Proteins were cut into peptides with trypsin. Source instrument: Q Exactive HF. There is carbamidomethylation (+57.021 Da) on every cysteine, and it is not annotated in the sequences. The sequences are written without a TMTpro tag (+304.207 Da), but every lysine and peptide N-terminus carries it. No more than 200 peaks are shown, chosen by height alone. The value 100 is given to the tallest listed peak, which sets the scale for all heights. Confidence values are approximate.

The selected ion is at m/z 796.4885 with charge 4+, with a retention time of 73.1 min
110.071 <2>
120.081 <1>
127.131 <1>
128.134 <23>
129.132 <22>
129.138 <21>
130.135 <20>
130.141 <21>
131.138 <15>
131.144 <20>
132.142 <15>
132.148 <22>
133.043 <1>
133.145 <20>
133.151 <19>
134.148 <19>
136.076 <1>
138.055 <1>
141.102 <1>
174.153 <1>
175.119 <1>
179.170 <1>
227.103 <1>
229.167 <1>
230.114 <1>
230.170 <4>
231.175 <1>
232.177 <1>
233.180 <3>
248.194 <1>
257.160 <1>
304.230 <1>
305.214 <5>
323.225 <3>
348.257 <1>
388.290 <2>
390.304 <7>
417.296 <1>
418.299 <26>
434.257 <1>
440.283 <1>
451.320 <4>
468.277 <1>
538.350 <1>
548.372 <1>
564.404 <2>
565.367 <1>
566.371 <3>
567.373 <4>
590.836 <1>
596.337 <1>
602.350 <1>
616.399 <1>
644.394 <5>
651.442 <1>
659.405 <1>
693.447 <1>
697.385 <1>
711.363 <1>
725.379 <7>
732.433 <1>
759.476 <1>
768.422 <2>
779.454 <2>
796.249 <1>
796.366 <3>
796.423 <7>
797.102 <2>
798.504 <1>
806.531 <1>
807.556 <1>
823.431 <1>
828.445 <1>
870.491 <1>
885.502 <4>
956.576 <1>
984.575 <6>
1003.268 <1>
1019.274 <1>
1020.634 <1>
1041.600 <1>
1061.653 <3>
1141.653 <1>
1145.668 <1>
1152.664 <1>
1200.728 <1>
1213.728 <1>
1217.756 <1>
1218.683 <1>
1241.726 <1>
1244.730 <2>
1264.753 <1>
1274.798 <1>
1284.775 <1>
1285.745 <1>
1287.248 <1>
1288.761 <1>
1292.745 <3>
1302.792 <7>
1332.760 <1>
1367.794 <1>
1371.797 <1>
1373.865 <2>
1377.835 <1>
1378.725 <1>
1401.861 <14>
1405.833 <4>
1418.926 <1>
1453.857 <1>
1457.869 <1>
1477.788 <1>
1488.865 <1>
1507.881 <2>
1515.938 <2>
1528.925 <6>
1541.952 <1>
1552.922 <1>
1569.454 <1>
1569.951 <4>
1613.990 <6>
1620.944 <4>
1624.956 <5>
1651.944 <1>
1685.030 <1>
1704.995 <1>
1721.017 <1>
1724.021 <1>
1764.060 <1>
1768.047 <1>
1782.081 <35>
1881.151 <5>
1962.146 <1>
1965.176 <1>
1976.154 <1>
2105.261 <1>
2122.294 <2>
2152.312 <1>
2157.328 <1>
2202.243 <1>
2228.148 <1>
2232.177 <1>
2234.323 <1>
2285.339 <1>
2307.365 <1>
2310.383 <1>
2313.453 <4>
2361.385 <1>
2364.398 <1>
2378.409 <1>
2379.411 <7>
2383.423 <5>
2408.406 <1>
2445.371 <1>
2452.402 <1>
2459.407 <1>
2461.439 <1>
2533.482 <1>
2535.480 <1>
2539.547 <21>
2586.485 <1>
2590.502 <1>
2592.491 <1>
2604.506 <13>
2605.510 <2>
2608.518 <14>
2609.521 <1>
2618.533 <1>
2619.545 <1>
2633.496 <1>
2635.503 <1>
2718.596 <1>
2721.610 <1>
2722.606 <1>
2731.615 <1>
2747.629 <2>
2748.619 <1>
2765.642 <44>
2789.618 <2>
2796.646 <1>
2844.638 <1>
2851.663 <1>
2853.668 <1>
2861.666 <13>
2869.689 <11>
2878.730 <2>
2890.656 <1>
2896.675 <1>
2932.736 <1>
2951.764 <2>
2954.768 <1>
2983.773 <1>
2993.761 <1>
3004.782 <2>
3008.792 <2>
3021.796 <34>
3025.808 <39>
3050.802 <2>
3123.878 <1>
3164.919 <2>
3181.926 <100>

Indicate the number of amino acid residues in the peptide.
Its length is 21 residues.

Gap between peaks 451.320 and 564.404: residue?
The separation is 113.084, consistent with leucine or isoleucine (L/I) at residue mass 113.084.

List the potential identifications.
* IPEPEKVPAPTVVRPSALELK	0.99

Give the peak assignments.
127.131 reporter ion | 128.134 reporter ion | 129.132 reporter ion | 129.138 reporter ion | 130.135 reporter ion | 130.141 reporter ion | 131.138 reporter ion | 131.144 reporter ion | 132.142 reporter ion | 132.148 reporter ion | 133.145 reporter ion | 133.151 reporter ion | 134.148 reporter ion | 305.214 intact tag | 390.304 a1 | 418.299 b1 | 451.320 y1 | 564.404 y2 | 616.399 a3 | 644.394 b3 | 659.405 PEK internal | 693.447 y3 | 806.531 y4 | 870.491 b5 | 885.502 PEPEK internal | 984.575 PEPEKV internal | 1061.653 y7 | 1200.728 y8-NH3 | 1217.756 y8 | 1274.798 a6 | 1284.775 b6-H2O | 1302.792 b6 | 1373.865 a7 | 1401.861 b7 | 1541.952 a9 | 1552.922 b9-NH3 | 1569.951 b9 | 1613.990 y12 | 1685.030 y13 | 1764.060 y14-H2O | 1768.047 b11 | 1782.081 y14 | 1881.151 y15 | 2105.261 b14-NH3 | 2122.294 b14 | 2313.453 y16 | 2539.547 y18 | 2619.545 b19 | 2747.629 y20-H2O | 2748.619 y20-H2O isotope | 2765.642 y20